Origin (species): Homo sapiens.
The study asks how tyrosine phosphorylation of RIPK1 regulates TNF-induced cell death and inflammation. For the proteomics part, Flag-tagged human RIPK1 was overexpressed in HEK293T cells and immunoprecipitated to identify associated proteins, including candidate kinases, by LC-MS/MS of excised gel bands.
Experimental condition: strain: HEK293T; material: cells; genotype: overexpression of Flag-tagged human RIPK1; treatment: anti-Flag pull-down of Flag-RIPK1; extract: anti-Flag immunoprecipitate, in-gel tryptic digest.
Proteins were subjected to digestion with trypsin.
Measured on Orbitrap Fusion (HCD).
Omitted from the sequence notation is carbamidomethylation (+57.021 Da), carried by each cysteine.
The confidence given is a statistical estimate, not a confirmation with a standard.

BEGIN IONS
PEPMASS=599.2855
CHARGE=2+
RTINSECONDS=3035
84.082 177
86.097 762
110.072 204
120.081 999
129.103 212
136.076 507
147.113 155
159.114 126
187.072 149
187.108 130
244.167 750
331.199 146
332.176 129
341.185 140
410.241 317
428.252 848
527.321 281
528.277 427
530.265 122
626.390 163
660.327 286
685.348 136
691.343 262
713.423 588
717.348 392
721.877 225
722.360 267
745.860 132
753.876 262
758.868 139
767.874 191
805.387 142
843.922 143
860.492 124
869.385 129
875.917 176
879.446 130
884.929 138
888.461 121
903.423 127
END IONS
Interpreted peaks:
y6: 722.36
y7 +M(+15.99): 869.39
y7-CH4SO: 805.39
Imm-L/I: 86.10
Imm-F: 120.08
Peptide candidates:
* NTIM(+15.99)FDDIGR, probability 60%
Precursor neutral mass: 1196.556 Da